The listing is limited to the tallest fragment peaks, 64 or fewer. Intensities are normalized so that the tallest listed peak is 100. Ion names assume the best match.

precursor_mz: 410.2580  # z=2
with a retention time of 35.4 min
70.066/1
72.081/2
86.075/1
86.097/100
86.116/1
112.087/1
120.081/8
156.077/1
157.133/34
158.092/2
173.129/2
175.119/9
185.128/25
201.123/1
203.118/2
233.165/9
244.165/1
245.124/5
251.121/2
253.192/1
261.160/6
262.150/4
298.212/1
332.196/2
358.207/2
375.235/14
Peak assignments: y1 = 175.119; y2 = 262.150; y3 = 375.235; b2 = 185.128; b3 = 298.212; y1-NH3 = 158.092; y2-NH3 = 245.124; y3-NH3 = 358.207; a2 = 157.133; internal LS-CO = 173.129; internal LS = 201.123; internal LF-CO = 233.165; internal LF = 261.160; internal ALF = 332.196; L/I immonium = 86.097; R-NH3 immonium = 112.087; F immonium = 120.081
Peptide call: LALFLSR 95%
Monoisotopic mass: 818.5014 Da | Mass error: +0.0 ppm | Matched intensity: 95% | Bond coverage: 5 of 6 | Precursor neutral mass: 818.501 Da | Residues whose order the peaks leave open: L1-A2

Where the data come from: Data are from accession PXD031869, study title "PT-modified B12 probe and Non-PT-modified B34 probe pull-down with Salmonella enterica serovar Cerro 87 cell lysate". The sample comes from Salmonella enterica subsp. enterica serovar Cerro. The digest was prepared with trypsin. Instrument of acquisition: Q Exactive.